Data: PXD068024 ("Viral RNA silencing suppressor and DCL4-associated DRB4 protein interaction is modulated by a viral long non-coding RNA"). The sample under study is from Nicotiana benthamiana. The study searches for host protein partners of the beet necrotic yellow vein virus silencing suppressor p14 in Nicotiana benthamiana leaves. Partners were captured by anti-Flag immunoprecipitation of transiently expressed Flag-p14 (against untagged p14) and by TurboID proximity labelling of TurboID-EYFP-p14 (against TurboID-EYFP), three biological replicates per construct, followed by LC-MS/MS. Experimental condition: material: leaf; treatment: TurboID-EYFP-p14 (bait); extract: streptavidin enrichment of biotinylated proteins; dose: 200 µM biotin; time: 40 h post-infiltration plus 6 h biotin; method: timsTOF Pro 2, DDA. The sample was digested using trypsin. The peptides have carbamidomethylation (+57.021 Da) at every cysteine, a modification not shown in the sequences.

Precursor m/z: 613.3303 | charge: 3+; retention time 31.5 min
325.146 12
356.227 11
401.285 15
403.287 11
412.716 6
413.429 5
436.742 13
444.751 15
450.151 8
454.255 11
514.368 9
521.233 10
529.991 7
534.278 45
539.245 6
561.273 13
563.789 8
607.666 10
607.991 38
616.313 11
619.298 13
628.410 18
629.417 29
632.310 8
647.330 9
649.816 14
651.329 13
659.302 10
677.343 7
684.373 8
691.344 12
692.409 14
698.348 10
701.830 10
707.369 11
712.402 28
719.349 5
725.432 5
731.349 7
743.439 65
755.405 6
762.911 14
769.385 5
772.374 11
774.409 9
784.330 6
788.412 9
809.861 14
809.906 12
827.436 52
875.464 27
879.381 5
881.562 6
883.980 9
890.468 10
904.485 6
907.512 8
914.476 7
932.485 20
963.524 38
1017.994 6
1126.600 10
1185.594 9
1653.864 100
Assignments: 401.285 -> y3 +ILR, 514.368 -> y4 +L, 628.410 -> y5 +N, 743.439 -> y6 +D, 963.524 -> y8 +GY, 1126.600 -> y9 +Y, 563.789 -> y9++, 649.816 -> y11++ +N[+0.9840]G, 1653.864 -> y14 +NKL, 827.436 -> y14++, 883.980 -> y15++ +I, 712.402 -> b7, 875.464 -> b8 +Y, 932.485 -> b9 +G, 719.349 -> b13++, 725.432 -> y6-H2O, 444.751 -> y7-H2O++, 914.476 -> b9-H2O, 904.485 -> a9, 607.666 -> prec-NH3+++, 356.227 -> int. INK
Shortlist:
1. AINKLN[+0.9840]GYGYDNLILR [moderate, 80%]
2. AIN[+0.9840]KLNGYGYDNLILR [very low, 15%]
Same sequence; the site is what is uncertain.